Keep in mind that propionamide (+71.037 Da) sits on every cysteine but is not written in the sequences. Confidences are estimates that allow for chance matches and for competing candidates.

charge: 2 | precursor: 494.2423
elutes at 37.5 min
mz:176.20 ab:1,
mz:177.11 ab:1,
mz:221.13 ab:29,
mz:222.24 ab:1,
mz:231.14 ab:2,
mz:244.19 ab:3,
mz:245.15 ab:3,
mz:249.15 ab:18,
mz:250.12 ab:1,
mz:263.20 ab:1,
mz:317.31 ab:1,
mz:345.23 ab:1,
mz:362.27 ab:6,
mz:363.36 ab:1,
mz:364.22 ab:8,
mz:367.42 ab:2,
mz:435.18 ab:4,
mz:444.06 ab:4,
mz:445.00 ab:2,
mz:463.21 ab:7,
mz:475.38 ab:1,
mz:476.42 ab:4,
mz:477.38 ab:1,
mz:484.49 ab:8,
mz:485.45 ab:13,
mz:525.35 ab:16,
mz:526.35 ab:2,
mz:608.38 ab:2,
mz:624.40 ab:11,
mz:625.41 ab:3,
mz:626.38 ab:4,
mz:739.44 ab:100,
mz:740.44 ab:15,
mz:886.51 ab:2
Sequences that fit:
1. TFDVYSQK | 99%
Modifications: none; Formula: C45H66N10O15; Matched intensity: 86%; Backbone bonds with an ion: 5 of 7; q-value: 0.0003; From protein: Transcription-repair-coupling factor (mfd, Q181A0); Location: 206-213; Species: Clostridioides difficile; Measured neutral mass: 986.470 Da; Residues the ladder does not order: S6-K8
Fragment ions:
mz:176.20 ab:1 = ?,
mz:177.11 ab:1 = ?,
mz:221.13 ab:29 = a2,
mz:222.24 ab:1 = ?,
mz:231.14 ab:2 = b2-H2O,
mz:244.19 ab:3 = ?,
mz:245.15 ab:3 = ?,
mz:249.15 ab:18 = b2,
mz:250.12 ab:1 = ?,
mz:263.20 ab:1 = ?,
mz:317.31 ab:1 = ?,
mz:345.23 ab:1 = ?,
mz:362.27 ab:6 = y3,
mz:363.36 ab:1 = y3 isotope,
mz:364.22 ab:8 = b3,
mz:367.42 ab:2 = ?,
mz:435.18 ab:4 = ?,
mz:444.06 ab:4 = y7^2,
mz:445.00 ab:2 = ?,
mz:463.21 ab:7 = b4,
mz:475.38 ab:1 = ?,
mz:476.42 ab:4 = ?,
mz:477.38 ab:1 = ?,
mz:484.49 ab:8 = ?,
mz:485.45 ab:13 = p-H2O^2,
mz:525.35 ab:16 = y4,
mz:526.35 ab:2 = y4 isotope,
mz:608.38 ab:2 = b5-H2O,
mz:624.40 ab:11 = y5,
mz:625.41 ab:3 = y5 isotope,
mz:626.38 ab:4 = b5,
mz:739.44 ab:100 = y6,
mz:740.44 ab:15 = y6 isotope,
mz:886.51 ab:2 = ?

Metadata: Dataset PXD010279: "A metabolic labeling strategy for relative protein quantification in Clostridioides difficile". The specimen is from Clostridioides difficile 630. The sample: strain: 630Δerm; material: cells; extract: cytosolic protein fraction; medium: brain heart infusion (BHI) complex medium; time: late exponential phase; internal standard: 15N-labelled cells grown on 15N-CDCM. Digestion of the proteins employed trypsin. Which instrument and fragmentation? LTQ Orbitrap Velos and CID. Fragment tolerance: 0.5 m/z.